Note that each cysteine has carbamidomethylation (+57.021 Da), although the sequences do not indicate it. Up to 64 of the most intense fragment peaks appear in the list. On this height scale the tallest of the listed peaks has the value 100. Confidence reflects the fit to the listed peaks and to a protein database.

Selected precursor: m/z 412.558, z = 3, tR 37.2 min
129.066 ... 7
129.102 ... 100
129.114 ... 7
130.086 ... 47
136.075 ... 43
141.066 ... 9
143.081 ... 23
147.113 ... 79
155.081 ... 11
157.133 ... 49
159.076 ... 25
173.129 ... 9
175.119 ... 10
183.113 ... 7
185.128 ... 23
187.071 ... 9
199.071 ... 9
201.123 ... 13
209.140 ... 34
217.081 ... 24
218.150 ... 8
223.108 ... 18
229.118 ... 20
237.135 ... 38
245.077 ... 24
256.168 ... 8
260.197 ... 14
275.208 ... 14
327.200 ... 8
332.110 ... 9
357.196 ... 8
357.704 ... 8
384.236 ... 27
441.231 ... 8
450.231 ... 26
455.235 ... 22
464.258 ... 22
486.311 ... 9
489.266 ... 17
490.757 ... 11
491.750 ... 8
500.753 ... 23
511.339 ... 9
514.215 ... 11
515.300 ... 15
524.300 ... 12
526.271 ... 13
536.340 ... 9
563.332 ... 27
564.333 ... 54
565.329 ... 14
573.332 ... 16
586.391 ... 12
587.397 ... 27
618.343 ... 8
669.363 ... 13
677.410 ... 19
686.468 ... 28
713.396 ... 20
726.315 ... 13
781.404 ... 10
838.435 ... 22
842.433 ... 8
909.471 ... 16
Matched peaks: 147.113 is y1 +K; 618.343 is y6; 781.404 is y7 +Y; 838.435 is y8 +G; 909.471 is y9 +A; 455.235 is y9++; 490.757 is y10++ +A; 526.271 is y11++ +A; 185.128 is b2 +AL; 256.168 is b3 +A; 327.200 is b4 +A; 129.102 is y1-H2O; 130.086 is y1-NH3; 157.133 is a2; 136.075 is immonium Y
Matches: {"ALAAAGYDGLVSK": 0.99}
Mods: none; Formula: C55H90N14O18; Backbone bonds with an ion: 7 of 12; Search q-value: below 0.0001; Source protein: Histone H1.3 (I79_008693, G3HDS7); Location: 66-78; Organism: Cricetulus griseus; Observed mass: 1234.652 Da; Order not shown by the fragments: A1-L2, D8-S12

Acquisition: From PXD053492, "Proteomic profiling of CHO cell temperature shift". The sample analysed here came from Cricetulus griseus. The sample: strain: CHO-K1 (monoclonal antibody producing); material: cells; medium: SFM-II; treatment: 37 °C (no shift). The digest was prepared with trypsin. The mass spectrometer used was Orbitrap Eclipse, with HCD as the fragmentation method.